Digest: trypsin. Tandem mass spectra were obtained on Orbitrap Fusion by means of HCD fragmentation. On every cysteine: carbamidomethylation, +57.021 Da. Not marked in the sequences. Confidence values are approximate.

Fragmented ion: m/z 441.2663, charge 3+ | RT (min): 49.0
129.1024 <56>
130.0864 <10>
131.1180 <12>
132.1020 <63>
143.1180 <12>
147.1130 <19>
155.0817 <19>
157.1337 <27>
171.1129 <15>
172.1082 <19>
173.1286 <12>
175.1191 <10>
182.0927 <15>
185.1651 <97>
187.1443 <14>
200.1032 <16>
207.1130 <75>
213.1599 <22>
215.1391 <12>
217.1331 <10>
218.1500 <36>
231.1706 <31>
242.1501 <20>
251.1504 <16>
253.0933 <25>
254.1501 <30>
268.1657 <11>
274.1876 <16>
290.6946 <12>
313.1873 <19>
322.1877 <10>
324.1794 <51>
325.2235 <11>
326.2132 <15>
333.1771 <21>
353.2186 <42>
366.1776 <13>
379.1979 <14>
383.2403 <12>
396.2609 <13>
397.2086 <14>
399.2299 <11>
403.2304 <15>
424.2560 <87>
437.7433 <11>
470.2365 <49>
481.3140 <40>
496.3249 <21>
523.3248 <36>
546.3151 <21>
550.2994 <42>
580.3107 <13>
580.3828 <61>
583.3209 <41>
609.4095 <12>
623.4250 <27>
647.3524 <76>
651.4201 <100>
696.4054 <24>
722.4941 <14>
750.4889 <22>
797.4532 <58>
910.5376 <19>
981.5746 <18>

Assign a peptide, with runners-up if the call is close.
VLQAITLLHDAK, probability 0.99

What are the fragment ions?
y(1)-H2O 129.1024 | y(1)-NH3 130.0864 | y(1) 147.1130 | a(2) 185.1651 | b(2) 213.1599 | y(2) 218.1500 | internal LQA 313.1873 | y(3) 333.1771 | internal LHD 366.1776 | y(7)++ 399.2299 | y(4) 470.2365 | y(10)-H2O++ 546.3151 | y(5) 583.3209 | y(6) 696.4054 | y(7) 797.4532 | y(8) 910.5376 | y(9) 981.5746

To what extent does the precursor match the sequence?
With a calculated m/z of 441.2661, the error comes to +0.4 ppm.

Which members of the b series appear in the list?
b2.

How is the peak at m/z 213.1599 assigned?
The signal at m/z 213.1599 is annotated b(2): the first 2 residues (VL), charge 1+.